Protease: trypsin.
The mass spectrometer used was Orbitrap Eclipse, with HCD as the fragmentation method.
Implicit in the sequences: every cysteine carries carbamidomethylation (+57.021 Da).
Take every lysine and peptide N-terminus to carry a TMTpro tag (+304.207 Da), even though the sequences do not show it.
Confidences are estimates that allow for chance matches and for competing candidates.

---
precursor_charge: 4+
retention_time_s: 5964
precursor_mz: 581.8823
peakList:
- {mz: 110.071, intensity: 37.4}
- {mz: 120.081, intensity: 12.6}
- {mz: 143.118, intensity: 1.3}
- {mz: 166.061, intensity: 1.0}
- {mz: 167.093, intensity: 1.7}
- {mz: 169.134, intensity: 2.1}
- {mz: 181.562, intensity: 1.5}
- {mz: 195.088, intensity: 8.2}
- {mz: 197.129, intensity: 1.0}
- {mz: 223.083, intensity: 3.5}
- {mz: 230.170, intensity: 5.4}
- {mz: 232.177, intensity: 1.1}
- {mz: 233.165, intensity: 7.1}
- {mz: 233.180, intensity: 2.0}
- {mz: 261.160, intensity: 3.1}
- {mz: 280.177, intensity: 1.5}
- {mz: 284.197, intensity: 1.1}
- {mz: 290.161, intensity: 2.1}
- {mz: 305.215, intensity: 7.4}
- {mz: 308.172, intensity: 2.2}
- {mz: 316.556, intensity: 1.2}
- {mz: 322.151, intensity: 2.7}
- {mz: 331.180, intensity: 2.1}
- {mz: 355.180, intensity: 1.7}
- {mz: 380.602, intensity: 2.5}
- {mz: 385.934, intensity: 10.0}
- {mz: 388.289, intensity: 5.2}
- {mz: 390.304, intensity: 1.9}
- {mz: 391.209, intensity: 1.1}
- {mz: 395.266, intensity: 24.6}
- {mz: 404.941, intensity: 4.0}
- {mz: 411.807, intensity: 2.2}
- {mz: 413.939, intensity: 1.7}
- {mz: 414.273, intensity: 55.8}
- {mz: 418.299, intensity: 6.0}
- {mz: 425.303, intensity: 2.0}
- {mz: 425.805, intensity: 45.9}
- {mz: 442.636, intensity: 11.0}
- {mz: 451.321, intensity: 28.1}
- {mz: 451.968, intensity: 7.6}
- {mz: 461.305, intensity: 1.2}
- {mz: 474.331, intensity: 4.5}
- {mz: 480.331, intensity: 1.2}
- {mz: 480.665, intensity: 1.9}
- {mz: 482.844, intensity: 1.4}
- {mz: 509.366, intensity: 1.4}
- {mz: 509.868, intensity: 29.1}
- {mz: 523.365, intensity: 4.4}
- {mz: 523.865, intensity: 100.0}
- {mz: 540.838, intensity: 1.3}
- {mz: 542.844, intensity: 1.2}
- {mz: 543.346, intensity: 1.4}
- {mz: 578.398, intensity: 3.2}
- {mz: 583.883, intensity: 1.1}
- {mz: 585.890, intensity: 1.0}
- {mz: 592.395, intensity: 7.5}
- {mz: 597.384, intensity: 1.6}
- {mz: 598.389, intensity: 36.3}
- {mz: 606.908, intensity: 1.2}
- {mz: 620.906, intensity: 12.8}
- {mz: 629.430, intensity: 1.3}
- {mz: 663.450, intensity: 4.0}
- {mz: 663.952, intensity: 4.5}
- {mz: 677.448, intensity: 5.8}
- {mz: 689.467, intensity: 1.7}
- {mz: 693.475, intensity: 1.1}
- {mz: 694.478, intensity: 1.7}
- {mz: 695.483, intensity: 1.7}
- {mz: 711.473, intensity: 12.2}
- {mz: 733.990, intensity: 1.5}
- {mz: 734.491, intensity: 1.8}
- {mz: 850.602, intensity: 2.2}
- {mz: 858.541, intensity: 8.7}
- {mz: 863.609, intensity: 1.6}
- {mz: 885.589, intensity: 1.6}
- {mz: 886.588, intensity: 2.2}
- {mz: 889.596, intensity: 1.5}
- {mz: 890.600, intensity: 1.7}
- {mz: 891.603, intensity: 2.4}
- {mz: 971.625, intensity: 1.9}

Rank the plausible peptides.
* LKPVHGLIFLFK - 0.99

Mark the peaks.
{"451.321": "y(1)", "598.389": "y(2)", "711.473": "y(3)", "858.541": "y(4)", "971.625": "y(5)", "418.299": "b(1)", "850.602": "b(2)", "425.805": "b(2)(2+)", "474.331": "b(3)(2+)", "523.865": "b(4)(2+)", "592.395": "b(5)(2+)", "395.266": "b(5)(3+)", "620.906": "b(6)(2+)", "414.273": "b(6)(3+)", "677.448": "b(7)(2+)", "451.968": "b(7)(3+)", "733.990": "b(8)(2+)", "583.883": "b(5)-NH3(2+)", "390.304": "a(1)", "167.093": "int(HG-CO)", "169.134": "int(PV-CO)", "195.088": "int(HG)", "197.129": "int(PV)", "233.165": "int(IF-CO)", "261.160": "int(IF)", "284.197": "int(GLI)", "308.172": "int(HGL)", "391.209": "int(PVHG)", "629.430": "int(KPV)", "110.071": "immonium H", "120.081": "immonium F", "305.215": "tag ion", "734.491": "b(8)(2+) isotope"}